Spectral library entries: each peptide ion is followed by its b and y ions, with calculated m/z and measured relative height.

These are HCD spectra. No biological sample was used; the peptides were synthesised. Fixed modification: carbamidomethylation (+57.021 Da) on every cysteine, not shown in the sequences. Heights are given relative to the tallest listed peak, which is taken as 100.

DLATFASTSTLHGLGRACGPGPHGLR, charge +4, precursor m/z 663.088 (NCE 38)
175.119 ... 25 (y1)
229.118 ... 100 (b2)
288.203 ... 2 (y2)
300.155 ... 28 (b3)
345.224 ... 4 (y3)
367.209 ... 2 (y7^2+)
395.720 ... 2 (y8^2+)
401.203 ... 8 (b4)
514.600 ... 20 (y15^3+)
548.271 ... 1 (b5)
552.295 ... 5 (y16^3+)
579.336 ... 3 (y5)
585.978 ... 2 (y17^3+)
589.304 ... 3 (y11^2+)
614.988 ... 11 (y18^3+)
617.815 ... 10 (y12^2+)
636.358 ... 2 (y6)
648.671 ... 11 (y19^3+)
674.357 ... 9 (y13^2+)
677.682 ... 19 (y20^3+)
701.361 ... 18 (y21^3+)
702.867 ... 62 (y14^2+)
733.410 ... 4 (y7)
750.383 ... 5 (y22^3+)
771.397 ... 66 (y15^2+)
790.432 ... 5 (y8)
827.939 ... 22 (y16^2+)
845.440 ... 4 (y25^3+)
878.463 ... 20 (y17^2+)
921.979 ... 27 (y18^2+)
950.463 ... 4 (y9)
972.503 ... 24 (y19^2+)
1007.494 ... 9 (b20^2+)
1016.019 ... 36 (y20^2+)
1021.500 ... 6 (y10)
1051.537 ... 28 (y21^2+)
1125.071 ... 5 (y22^2+)

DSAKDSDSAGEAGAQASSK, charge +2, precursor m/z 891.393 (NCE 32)
147.113 ... 16 (y1)
203.066 ... 15 (b2)
234.145 ... 47 (y2)
321.177 ... 61 (y3)
392.214 ... 92 (y4)
402.198 ... 24 (b4)
517.225 ... 89 (b5)
520.273 ... 57 (y5)
591.310 ... 29 (y6)
596.242 ... 15 (b13^2+)
604.257 ... 36 (b6)
648.331 ... 74 (y7)
719.368 ... 54 (y8)
754.845 ... 59 (y16^2+)
790.363 ... 39 (y17^2+)
833.879 ... 56 (y18^2+)
848.411 ... 27 (y9)
877.353 ... 21 (b9)
905.432 ... 90 (y10)
976.469 ... 58 (y11)
1063.501 ... 85 (y12)
1134.455 ... 21 (b12)
1178.528 ... 31 (y13)
1191.476 ... 11 (b13)
1265.560 ... 67 (y14)
1380.587 ... 100 (y15)
1461.609 ... 13 (b16)

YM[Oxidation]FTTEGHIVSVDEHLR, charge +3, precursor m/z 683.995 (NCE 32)
175.119 ... 15 (y1)
288.203 ... 7 (y2)
311.106 ... 53 (b2)
335.169 ... 2 (y5^2+)
425.262 ... 17 (y3)
428.220 ... 3 (y7^2+)
458.174 ... 7 (b3)
492.200 ... 15 (b8^2+)
548.742 ... 5 (b9^2+)
554.305 ... 33 (y4)
602.825 ... 11 (y10^2+)
631.336 ... 12 (y11^2+)
669.331 ... 22 (y5)
695.857 ... 8 (y12^2+)
746.381 ... 17 (y13^2+)
768.400 ... 16 (y6)
796.905 ... 28 (y14^2+)
846.334 ... 2 (b7)
855.432 ... 76 (y7)
870.439 ... 61 (y15^2+)
943.957 ... 6 (y16^2+)
954.500 ... 100 (y8)
1067.584 ... 42 (y9)
1261.665 ... 8 (y11)
1390.707 ... 2 (y12)

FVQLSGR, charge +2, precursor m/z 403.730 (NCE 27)
175.119 ... 2 (y1)
216.632 ... 1 (y4^2+)
232.140 ... 5 (y2)
247.144 ... 15 (b2)
280.661 ... 3 (y5^2+)
319.172 ... 20 (y3)
330.195 ... 2 (y6^2+)
375.203 ... 6 (b3)
432.257 ... 37 (y4)
488.287 ... 1 (b4)
560.315 ... 100 (y5)
659.383 ... 10 (y6)

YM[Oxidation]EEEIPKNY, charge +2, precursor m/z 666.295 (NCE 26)
182.081 ... 3 (y1)
296.124 ... 11 (y2)
311.106 ... 27 (b2)
424.219 ... 7 (y3)
440.149 ... 12 (b3)
518.736 ... 1 (b8^2+)
521.272 ... 100 (y4)
569.191 ... 8 (b4)
575.758 ... 6 (b9^2+)
584.763 ... 6 (y9^2+)
634.356 ... 5 (y5)
698.234 ... 18 (b5)
763.398 ... 5 (y6)
811.318 ... 18 (b6)
892.441 ... 6 (y7)
908.371 ... 1 (b7)
1021.484 ... 22 (y8)
1036.466 ... 1 (b8)
1150.509 ... 1 (b9)
1168.519 ... 3 (y9)

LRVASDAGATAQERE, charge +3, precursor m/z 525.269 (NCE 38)
148.060 ... 6 (y1)
220.653 ... 1 (b4^2+)
264.169 ... 1 (b5^2+)
270.192 ... 6 (b2)
281.135 ... 2 (y4^2+)
304.162 ... 19 (y2)
316.654 ... 2 (y5^2+)
321.682 ... 7 (b6^2+)
357.201 ... 6 (b7^2+)
367.177 ... 2 (y6^2+)
369.261 ... 3 (b3)
385.711 ... 5 (b8^2+)
421.230 ... 1 (b9^2+)
433.204 ... 26 (y3)
440.298 ... 8 (b4)
471.754 ... 4 (b10^2+)
507.272 ... 1 (b11^2+)
527.330 ... 8 (b5)
561.263 ... 69 (y4)
632.300 ... 71 (y5)
642.357 ... 100 (b6)
713.394 ... 17 (b7)
733.348 ... 55 (y6)
770.416 ... 72 (b8)
804.385 ... 8 (y7)
841.453 ... 23 (b9)
861.406 ... 11 (y8)
932.443 ... 1 (y9)
942.500 ... 2 (b10)
1013.537 ... 1 (b11)

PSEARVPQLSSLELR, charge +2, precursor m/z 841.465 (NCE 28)
175.119 ... 23 (y1)
288.203 ... 51 (y2)
541.273 ... 11 (b5)
640.341 ... 11 (b6)
684.902 ... 100 (y12^2+)
697.867 ... 6 (b13^2+)
704.394 ... 4 (y6)
749.423 ... 5 (y13^2+)
754.409 ... 7 (b14^2+)
1042.589 ... 32 (y9)
1141.658 ... 11 (y10)
1265.685 ... 5 (b12)
1394.727 ... 42 (b13)
1507.812 ... 13 (b14)

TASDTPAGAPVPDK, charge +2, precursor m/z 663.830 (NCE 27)
147.113 ... 8 (y1)
173.092 ... 28 (b2)
260.124 ... 8 (b3)
262.140 ... 8 (y2)
359.193 ... 51 (y3)
375.151 ... 12 (b4)
426.235 ... 13 (y9^2+)
476.199 ... 24 (b5)
476.759 ... 6 (y10^2+)
555.314 ... 20 (y5)
577.788 ... 3 (y12^2+)
613.307 ... 3 (y13^2+)
626.351 ... 2 (y6)
644.289 ... 3 (b7)
683.372 ... 10 (y7)
772.347 ... 8 (b9)
851.462 ... 100 (y9)
869.400 ... 2 (b10)
952.510 ... 14 (y10)
968.468 ... 7 (b11)
1067.537 ... 10 (y11)
1154.569 ... 25 (y12)